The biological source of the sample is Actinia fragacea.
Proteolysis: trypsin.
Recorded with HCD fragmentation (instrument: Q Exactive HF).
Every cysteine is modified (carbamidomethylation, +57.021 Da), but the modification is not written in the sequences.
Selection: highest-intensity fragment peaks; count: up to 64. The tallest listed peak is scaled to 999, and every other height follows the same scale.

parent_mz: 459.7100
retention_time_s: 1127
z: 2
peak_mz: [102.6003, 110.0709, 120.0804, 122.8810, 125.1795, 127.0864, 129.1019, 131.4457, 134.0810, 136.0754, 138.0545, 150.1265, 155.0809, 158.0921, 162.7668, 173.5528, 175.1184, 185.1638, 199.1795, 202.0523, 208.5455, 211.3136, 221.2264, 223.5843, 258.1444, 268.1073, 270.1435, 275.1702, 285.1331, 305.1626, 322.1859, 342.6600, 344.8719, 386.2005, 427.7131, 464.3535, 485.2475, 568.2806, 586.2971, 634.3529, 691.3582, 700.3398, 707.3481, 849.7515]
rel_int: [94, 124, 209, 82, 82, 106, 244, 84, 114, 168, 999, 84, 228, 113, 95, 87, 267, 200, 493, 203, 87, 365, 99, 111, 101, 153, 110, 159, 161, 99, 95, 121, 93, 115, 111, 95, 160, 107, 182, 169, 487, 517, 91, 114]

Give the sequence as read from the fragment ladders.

The precursor, m/z 459.7100 with charge state 2+, has neutral mass 917.405 Da.

Starting from water plus a proton (19.018), the y series reads from the C-terminus:
y1 175.1184: +156.1006 = R
y2 322.1859: +147.0675 = F
y3 485.2475: +163.0616 = Y
y4 586.2971: +101.0496 = T
y5 700.3398: +114.0427 = N
MH+ exceeds the last y ion by 218.07, corresponding to a gap (could be A + M(+15.99), or M + S, in either order)

Putting the steps together: [218.07 Da]NTYFR. This is not a full sequence.

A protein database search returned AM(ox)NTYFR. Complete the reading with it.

AM(ox) accounts for the 218.07 gap (calc. 218.073).
Its calculated mass is 917.407 Da, and the precursor gives 917.405.

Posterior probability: 0.99
Labelled peaks:
175.12: y1
322.19: y2
485.25: y3
586.30: y4
700.34: y5
158.09: y1-NH3
305.16: y2-NH3
568.28: y4-H2O
155.08: b2-CH4SO
427.71: precursor-CH4SO²⁺
120.08: Imm-F
136.08: Imm-Y